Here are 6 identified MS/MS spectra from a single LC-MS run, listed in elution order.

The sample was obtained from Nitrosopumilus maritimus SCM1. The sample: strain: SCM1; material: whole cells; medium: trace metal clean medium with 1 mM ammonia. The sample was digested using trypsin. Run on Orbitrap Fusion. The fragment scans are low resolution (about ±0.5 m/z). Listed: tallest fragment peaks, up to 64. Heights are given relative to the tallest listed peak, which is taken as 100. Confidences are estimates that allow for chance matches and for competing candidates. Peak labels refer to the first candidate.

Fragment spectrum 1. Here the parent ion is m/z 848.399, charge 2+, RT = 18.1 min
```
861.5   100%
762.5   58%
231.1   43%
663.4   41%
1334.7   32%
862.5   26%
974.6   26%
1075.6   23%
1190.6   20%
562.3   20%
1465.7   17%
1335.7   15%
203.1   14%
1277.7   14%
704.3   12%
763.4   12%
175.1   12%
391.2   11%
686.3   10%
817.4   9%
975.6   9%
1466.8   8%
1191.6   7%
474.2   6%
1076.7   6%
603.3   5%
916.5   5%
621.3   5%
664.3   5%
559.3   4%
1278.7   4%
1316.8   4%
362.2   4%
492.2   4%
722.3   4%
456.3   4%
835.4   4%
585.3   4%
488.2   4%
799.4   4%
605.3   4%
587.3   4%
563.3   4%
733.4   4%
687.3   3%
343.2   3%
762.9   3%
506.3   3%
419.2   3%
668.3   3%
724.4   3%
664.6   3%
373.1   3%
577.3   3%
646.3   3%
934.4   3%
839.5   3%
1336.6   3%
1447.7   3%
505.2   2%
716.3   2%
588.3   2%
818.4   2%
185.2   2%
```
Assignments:
m/z 175.1: y1
m/z 505.2: y4
m/z 562.3: y5
m/z 663.4: y6
m/z 762.5: y7
m/z 861.5: y8
m/z 974.6: y9
m/z 1075.6: y10
m/z 1190.6: y11
m/z 1277.7: y12
m/z 1334.7: y13
m/z 1465.7: y14
m/z 733.4: y14 2+
m/z 231.1: b2
m/z 362.2: b3
m/z 419.2: b4
m/z 506.3: b5
m/z 621.3: b6
m/z 722.3: b7
m/z 835.4: b8
m/z 934.4: b9
m/z 1191.6: b12
m/z 646.3: y6-NH3
m/z 1316.8: y13-H2O
m/z 1447.7: y14-H2O
m/z 603.3: b6-H2O
m/z 704.3: b7-H2O
m/z 817.4: b8-H2O
m/z 916.5: b9-H2O
m/z 203.1: a2
m/z 391.2: y3 or a4
m/z 839.5: precursor-H2O 2+
m/z 563.3: y5 isotope
m/z 664.3: y6 isotope
m/z 818.4: b8-H2O isotope
m/z 862.5: y8 isotope
m/z 975.6: y9 isotope
m/z 1076.7: y10 isotope
m/z 1278.7: y12 isotope
m/z 1335.7: y13 isotope
m/z 1466.8: y14 isotope
Peptide matches:
1) TEMGSDTIVVTGNTDR (almost certain)

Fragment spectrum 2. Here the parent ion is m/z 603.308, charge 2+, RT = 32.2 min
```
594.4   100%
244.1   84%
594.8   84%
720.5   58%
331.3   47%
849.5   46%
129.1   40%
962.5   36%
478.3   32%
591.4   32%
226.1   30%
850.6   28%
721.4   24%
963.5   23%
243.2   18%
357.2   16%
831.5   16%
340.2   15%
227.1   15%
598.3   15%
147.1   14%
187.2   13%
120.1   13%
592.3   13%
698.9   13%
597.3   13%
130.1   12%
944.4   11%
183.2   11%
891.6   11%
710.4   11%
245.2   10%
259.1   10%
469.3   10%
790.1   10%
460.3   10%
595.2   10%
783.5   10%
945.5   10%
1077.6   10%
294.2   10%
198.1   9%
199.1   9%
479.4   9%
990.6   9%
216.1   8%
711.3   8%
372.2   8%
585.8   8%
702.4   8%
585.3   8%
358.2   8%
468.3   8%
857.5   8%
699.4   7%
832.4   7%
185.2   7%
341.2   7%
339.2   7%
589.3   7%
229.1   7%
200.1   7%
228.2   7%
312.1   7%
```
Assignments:
m/z 147.1: y1
m/z 331.3: y3
m/z 478.3: y4
m/z 591.4: y5
m/z 720.5: y6
m/z 849.5: y7
m/z 962.5: y8
m/z 1077.6: y9
m/z 357.2: b3
m/z 129.1: y1-H2O
m/z 460.3: y4-H2O
m/z 702.4: y6-H2O
m/z 226.1: b2-H2O
m/z 339.2: b3-H2O
m/z 340.2: b3-NH3
m/z 468.3: b4-H2O
m/z 469.3: b4-NH3
m/z 597.3: b5-H2O
m/z 598.3: b5-NH3
m/z 710.4: b6-H2O
m/z 857.5: b7-H2O
m/z 944.4: b8-H2O
m/z 216.1: a2
m/z 244.1: b2 or y2
m/z 594.4: precursor-H2O 2+
m/z 120.1: imm F
m/z 479.4: y4 isotope
m/z 592.3: y5 isotope
m/z 721.4: y6 isotope
m/z 850.6: y7 isotope
m/z 963.5: y8 isotope
Peptide matches:
1) QDLEEIFSPK (almost certain)

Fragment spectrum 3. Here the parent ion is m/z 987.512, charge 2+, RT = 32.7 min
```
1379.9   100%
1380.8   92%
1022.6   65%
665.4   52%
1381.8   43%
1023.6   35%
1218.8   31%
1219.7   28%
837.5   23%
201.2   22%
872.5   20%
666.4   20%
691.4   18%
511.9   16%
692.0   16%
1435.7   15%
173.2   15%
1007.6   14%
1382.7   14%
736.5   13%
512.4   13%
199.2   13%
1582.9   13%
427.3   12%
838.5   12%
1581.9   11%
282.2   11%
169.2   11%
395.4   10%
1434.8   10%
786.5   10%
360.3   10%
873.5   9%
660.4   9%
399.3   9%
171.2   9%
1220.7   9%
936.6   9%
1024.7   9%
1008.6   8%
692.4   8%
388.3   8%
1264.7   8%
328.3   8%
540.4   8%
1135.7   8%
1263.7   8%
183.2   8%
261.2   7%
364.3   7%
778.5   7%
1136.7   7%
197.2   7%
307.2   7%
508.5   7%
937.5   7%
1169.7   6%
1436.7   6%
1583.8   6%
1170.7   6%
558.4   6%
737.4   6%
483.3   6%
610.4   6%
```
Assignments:
m/z 307.2: y2
m/z 665.4: y5
m/z 736.5: y6
m/z 837.5: y7
m/z 936.6: y8
m/z 1007.6: y9
m/z 1135.7: y10
m/z 1263.7: y12
m/z 1434.8: y14
m/z 199.2: b2
m/z 427.3: b4
m/z 540.4: b5
m/z 171.2: a2
m/z 399.3: a4
m/z 512.4: a5
m/z 666.4: y5 isotope
m/z 737.4: y6 isotope
m/z 838.5: y7 isotope
m/z 937.5: y8 isotope
m/z 1008.6: y9 isotope
m/z 1136.7: y10 isotope
Peptide matches:
1) VVLDLGNGAQAVTAPNFC[Carbamidomethyl]K (highly likely)

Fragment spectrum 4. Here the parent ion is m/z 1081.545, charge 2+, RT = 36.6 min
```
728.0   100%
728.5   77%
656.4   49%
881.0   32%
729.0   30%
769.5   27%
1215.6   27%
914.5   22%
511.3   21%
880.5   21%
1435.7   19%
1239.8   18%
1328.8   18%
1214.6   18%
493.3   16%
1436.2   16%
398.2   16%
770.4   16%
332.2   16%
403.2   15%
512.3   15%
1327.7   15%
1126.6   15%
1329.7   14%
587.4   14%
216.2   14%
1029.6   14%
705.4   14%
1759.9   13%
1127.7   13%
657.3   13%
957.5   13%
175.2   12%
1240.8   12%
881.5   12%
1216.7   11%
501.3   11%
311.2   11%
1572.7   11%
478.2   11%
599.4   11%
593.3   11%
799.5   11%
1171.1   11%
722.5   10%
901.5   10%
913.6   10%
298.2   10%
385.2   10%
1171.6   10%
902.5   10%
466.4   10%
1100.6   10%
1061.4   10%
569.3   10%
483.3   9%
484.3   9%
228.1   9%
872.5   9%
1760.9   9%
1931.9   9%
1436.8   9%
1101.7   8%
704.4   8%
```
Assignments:
m/z 175.2: y1
m/z 501.3: y5
m/z 901.5: y9
m/z 1029.6: y10
m/z 1100.6: y11
m/z 1214.6: y12
m/z 1327.7: y13
m/z 1061.4: b9
m/z 1759.9: b16
m/z 385.2: y4-NH3
m/z 483.3: y5-H2O
m/z 1101.7: y11 isotope
m/z 1760.9: b16 isotope
Peptide matches:
1) EIEGEYLINAQGEDVVAGVR selected as M+1 (highly likely)

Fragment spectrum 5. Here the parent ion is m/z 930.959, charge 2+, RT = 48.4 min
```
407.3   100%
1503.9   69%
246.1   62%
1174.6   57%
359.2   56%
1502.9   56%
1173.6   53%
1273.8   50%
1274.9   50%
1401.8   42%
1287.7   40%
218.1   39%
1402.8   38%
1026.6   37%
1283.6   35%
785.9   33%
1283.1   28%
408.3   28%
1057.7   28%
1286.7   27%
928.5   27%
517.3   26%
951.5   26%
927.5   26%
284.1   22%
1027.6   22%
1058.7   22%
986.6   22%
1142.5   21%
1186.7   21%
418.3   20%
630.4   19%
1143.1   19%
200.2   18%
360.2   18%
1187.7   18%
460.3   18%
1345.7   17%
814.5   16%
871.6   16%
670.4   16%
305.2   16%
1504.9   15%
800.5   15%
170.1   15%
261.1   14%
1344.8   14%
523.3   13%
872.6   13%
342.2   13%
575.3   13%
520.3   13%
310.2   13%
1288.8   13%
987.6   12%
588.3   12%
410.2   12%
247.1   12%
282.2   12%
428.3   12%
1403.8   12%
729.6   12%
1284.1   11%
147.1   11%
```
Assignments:
m/z 147.1: y1
m/z 310.2: y2
m/z 407.3: y3
m/z 520.3: y4
m/z 927.5: y7
m/z 1026.6: y8
m/z 1173.6: y9
m/z 1286.7: y10
m/z 575.3: b6
m/z 428.3: b5-H2O
m/z 670.4: b7-H2O
m/z 418.3: a5
m/z 408.3: y3 isotope
m/z 1027.6: y8 isotope
Peptide matches:
1) FSGPGELFVEDYLPYK (highly likely)

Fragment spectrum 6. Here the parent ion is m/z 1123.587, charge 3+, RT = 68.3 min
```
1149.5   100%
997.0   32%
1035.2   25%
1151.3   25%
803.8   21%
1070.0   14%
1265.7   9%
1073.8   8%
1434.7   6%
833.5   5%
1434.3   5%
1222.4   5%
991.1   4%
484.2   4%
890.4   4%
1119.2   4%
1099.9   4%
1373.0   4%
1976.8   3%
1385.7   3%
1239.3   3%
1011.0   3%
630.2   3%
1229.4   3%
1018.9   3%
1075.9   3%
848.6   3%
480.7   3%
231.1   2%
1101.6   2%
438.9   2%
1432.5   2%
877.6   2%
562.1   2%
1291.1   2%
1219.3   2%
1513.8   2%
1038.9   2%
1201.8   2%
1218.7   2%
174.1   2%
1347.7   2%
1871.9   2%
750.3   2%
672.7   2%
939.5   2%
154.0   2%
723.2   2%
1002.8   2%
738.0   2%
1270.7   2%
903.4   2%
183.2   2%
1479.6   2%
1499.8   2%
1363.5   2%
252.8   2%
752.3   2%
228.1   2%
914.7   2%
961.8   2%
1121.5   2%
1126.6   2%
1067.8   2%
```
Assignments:
m/z 1218.7: y12
m/z 1513.8: y15
m/z 991.1: y19 2+
m/z 1222.4: y23 2+
m/z 1265.7: y24 2+
m/z 1434.3: y27 2+
m/z 630.2: y6-H2O
m/z 1201.8: y12-NH3
m/z 484.2: b5-H2O
Peptide matches:
1) TAVTESSYSSDIFEPIKPVVTIDAGIEISTAK (highly likely)